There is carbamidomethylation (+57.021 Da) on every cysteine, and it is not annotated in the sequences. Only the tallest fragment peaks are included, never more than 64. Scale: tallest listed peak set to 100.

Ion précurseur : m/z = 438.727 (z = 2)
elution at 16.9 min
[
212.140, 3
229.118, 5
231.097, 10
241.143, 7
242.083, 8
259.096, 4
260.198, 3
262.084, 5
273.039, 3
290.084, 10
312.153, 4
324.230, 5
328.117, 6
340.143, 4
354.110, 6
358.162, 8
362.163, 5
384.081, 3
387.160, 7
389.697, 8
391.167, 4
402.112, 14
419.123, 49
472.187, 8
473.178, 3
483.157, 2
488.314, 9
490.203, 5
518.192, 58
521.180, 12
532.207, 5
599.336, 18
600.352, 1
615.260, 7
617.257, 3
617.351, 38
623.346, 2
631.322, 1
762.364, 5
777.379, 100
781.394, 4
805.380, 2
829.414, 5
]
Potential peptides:
- VCEEVIK | 0.99
Mods: only the fixed ones; Calculated mass: 875.4423 Da; Explained intensity: 62%; Cleavages seen: 5 of 6; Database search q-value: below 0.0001; Observed mass: 875.439 Da
Ions assigned:
777.379: y6
518.192: b4
419.123: int CEE
617.351: y5
599.336: y5-H2O
488.314: y4
358.162: int EEV
229.118: int EV
617.257: b5
260.198: y2

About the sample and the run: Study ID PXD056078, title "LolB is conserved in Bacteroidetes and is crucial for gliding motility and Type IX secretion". Sample organism: Flavobacterium johnsoniae. The enzyme used for digestion was trypsin. Instrument for these spectra: timsTOF Pro.